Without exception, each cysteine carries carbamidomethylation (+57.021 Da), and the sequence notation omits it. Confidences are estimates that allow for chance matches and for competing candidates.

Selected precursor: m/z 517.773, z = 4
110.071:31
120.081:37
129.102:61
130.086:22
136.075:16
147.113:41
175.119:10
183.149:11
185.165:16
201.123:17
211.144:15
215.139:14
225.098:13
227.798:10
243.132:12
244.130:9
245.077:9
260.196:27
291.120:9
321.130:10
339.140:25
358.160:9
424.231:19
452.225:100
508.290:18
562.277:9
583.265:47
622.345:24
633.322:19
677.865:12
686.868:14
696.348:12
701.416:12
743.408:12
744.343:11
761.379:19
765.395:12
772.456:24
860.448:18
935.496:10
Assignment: HSNLMLEDLDKAQEAILK
Estimated probability: 99%
Not ruled out: none close
PTMs: none; Molecular formula: C89H150N24O30S; Intensity explained: 70%; From protein: Band 4.1-like protein 2 (Epb41l2, O70318); Location: 609-626; Organism: Mus musculus; Observed mass: 2067.063 Da; Order taken from the database: H1-S2, D8-L9, D10-K11, Q13-I16
Fragment assignments: 110.071 [immonium H]; 129.102 [y1-H2O]; 130.086 [y1-NH3]; 147.113 [y1]; 215.139 [internal LE-CO]; 225.098 [b2]; 243.132 [internal LE]; 244.130 [internal DK]; 245.077 [internal ED]; 260.196 [y2]; 321.130 [b3-H2O]; 339.140 [b3]; 358.160 [internal LED]; 424.231 [a4]; 452.225 [b4]; 508.290 [y9²⁺]; 583.265 [b5]; 622.345 [y11²⁺]; 677.865 [y12-H2O²⁺]; 686.868 [y12²⁺]; 696.348 [b6]; 701.416 [y6]; 743.408 [y13²⁺]; 772.456 [y7]

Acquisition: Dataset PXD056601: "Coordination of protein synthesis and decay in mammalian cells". The specimen is from Mus musculus. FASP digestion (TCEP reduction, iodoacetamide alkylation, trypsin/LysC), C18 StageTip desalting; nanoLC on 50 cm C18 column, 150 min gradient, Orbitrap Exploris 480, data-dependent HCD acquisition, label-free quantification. Digestion of the proteins employed trypsin. Fragmentation: HCD; instrument: Orbitrap Exploris 480.